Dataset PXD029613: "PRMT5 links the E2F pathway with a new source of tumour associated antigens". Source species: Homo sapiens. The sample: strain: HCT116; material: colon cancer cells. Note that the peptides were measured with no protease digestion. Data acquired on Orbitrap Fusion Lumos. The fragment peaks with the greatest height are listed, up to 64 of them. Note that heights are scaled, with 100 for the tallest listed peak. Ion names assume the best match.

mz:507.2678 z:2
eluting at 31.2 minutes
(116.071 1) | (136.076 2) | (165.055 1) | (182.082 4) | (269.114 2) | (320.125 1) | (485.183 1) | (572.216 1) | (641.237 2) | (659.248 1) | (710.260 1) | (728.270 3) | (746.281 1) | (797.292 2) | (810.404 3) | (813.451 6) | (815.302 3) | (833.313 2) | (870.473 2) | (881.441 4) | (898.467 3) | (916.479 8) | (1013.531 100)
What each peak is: 116.071 y1; 813.451 y7; 898.467 b8; 810.404 b7-NH3; 881.441 b8-NH3; 870.473 a8; 1013.531 precursor
Call: AERRGWAAP (prob. 0.90)
PTMs: none
Chemical formula: C44H68N16O12
Theoretical neutral mass: 1012.5203 Da
Intensity explained: 77%
Cleavages seen: 2 of 8
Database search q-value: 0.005
Measured neutral mass: 1012.521 Da
Order not shown by the fragments: A1-E2, R3-A8
Probably mixed in: HTDMSSSSY, charge 2, m/z 507.70; its peaks: 182.082 y1; 269.114 y2; 485.183 b4; 572.216 b5; 659.248 b6; 746.281 b7; 833.313 b8